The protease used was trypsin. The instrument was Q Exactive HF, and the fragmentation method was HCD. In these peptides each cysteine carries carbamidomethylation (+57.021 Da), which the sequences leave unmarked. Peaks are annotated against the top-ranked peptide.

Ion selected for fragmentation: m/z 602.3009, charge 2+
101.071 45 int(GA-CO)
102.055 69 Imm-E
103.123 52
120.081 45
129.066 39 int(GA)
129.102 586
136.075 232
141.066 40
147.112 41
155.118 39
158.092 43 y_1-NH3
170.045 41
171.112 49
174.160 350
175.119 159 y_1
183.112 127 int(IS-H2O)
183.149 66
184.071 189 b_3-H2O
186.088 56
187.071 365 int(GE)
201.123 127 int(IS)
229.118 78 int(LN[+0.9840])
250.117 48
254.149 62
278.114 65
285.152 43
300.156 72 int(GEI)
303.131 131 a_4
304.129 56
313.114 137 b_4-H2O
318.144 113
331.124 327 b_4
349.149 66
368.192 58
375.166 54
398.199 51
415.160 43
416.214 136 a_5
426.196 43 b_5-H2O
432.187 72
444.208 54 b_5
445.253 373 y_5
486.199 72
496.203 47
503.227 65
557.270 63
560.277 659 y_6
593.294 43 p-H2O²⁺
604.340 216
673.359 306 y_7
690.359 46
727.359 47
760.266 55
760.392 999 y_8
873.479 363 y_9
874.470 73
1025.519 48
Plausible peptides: {"GSGEISLN[+0.9840]GAAAR": "confident, 99%"}
Mods: deamidation on N8 | Molecular formula: C48H82N16O20 | Monoisotopic mass: 1202.5891 Da | Precursor neutral mass: 1202.587 Da | Residues the ladder does not order: G1-E4, G9-A12